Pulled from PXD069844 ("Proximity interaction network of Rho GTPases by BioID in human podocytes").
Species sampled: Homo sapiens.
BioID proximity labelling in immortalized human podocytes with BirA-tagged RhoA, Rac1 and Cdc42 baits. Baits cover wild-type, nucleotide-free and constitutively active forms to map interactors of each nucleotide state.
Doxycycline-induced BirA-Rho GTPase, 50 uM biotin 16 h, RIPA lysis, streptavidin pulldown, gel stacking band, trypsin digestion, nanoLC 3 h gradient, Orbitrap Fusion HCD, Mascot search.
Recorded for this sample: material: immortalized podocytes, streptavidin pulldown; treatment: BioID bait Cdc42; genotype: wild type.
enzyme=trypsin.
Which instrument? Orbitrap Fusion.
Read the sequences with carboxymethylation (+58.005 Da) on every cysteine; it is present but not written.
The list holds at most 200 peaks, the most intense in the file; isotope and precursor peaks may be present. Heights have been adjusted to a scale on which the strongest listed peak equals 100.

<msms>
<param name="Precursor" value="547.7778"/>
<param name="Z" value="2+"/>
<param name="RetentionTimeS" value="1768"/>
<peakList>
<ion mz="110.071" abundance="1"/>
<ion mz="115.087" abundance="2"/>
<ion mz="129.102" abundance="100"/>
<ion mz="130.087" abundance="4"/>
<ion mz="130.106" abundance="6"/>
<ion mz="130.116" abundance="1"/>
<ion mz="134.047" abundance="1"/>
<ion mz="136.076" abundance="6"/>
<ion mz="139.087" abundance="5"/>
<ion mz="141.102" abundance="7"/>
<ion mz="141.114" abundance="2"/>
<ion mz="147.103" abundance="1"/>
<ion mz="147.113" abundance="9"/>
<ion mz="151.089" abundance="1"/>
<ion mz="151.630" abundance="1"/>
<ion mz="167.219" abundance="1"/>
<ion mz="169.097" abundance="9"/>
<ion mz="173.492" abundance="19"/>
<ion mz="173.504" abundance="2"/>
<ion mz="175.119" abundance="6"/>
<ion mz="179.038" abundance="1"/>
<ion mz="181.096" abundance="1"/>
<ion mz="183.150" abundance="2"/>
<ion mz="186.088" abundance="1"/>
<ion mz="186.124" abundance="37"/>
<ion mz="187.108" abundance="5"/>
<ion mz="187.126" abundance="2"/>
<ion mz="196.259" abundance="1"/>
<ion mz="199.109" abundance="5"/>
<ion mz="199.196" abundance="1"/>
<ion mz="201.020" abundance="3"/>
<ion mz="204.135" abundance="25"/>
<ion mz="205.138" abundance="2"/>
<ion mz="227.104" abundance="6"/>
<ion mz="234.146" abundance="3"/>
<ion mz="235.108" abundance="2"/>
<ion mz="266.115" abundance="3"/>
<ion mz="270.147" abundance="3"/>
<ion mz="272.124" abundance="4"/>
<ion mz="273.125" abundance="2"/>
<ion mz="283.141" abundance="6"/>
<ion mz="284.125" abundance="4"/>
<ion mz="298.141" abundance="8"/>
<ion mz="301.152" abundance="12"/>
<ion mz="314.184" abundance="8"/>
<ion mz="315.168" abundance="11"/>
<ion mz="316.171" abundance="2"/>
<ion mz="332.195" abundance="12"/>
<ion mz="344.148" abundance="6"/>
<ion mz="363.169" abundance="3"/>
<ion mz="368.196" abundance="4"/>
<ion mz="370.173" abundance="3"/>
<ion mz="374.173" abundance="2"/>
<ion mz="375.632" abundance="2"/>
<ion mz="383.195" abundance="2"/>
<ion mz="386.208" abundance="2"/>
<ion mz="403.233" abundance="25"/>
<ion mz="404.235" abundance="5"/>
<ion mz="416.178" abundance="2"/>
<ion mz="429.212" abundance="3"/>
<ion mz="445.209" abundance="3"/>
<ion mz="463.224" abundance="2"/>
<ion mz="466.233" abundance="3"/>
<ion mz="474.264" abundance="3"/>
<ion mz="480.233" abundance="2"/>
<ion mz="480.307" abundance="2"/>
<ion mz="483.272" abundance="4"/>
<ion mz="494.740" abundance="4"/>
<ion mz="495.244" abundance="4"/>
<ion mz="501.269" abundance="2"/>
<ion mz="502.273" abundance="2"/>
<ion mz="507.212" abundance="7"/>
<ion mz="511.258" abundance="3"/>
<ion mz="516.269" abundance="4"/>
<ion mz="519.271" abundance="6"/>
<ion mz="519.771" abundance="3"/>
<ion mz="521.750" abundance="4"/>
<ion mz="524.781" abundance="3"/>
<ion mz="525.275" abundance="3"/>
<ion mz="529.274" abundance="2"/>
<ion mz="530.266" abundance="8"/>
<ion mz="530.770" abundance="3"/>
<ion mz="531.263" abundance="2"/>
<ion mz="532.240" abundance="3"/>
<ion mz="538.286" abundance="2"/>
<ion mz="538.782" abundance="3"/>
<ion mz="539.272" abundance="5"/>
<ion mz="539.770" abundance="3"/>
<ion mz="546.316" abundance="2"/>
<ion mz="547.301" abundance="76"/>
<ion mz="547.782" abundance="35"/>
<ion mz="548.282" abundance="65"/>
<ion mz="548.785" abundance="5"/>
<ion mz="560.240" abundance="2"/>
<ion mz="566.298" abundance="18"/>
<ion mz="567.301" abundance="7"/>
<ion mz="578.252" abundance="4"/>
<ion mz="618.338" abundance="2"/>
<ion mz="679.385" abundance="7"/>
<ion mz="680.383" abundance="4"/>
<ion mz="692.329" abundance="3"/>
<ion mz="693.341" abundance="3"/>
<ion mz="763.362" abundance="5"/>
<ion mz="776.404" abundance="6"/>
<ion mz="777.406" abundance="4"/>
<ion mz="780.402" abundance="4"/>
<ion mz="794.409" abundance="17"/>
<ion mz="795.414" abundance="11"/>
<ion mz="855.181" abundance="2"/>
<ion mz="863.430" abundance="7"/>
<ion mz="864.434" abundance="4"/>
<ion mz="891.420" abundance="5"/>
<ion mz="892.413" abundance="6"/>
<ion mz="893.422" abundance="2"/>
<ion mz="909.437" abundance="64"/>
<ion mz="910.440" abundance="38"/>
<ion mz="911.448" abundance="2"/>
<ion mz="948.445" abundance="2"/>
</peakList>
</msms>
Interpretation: GKDS[Formyl]LYAQGK [90%]
Modifications: formylation on S4 | Calculated mass: 1093.5404 Da | Error: +0.6 ppm | Explained intensity: 64% | Cleavages seen: 9 of 9 | Species: Homo sapiens | Measured neutral mass: 1093.541 Da | Residues the ladder does not order: none
Fragment ions: 129.102 = y1-H2O, 130.087 = y1-NH3, 130.106 = y1-H2O 13C, 136.076 = immonium Y, 147.113 = y1, 169.097 = b2-NH3, 186.088 = int. QG, 186.124 = b2, 187.108 = y2-NH3, 187.126 = b2 13C, 204.135 = y2, 205.138 = y2 13C, 235.108 = int. YA, 283.141 = b3-H2O, 284.125 = b3-NH3, 301.152 = b3, 314.184 = y3-H2O, 315.168 = y3-NH3, 316.171 = y3-NH3 13C, 332.195 = y3, 344.148 = int. DS[Formyl]L, 363.169 = int. YAQ, 386.208 = y4-NH3, 403.233 = y4, 404.235 = y4 13C, 416.178 = b4, 463.224 = int. S[Formyl]LYA, 507.212 = int. DS[Formyl]LY, 511.258 = b5-H2O, 519.271 = y9++, 519.771 = y9++ 13C, 538.782 = prec-H2O++, 539.272 = prec-NH3++, 539.770 = prec-NH3++ 13C, 547.782 = prec++, 566.298 = y5, 567.301 = y5 13C, 679.385 = y6, 680.383 = y6 13C, 692.329 = b6, 763.362 = b7, 776.404 = y7-H2O, 777.406 = y7-H2O 13C, 794.409 = y7, 795.414 = y7 13C, 863.430 = a8, 864.434 = a8 13C, 891.420 = b8, 892.413 = y8-NH3, 893.422 = y8-NH3 13C, 909.437 = y8, 910.440 = y8 13C, 911.448 = y8 13C2, 948.445 = b9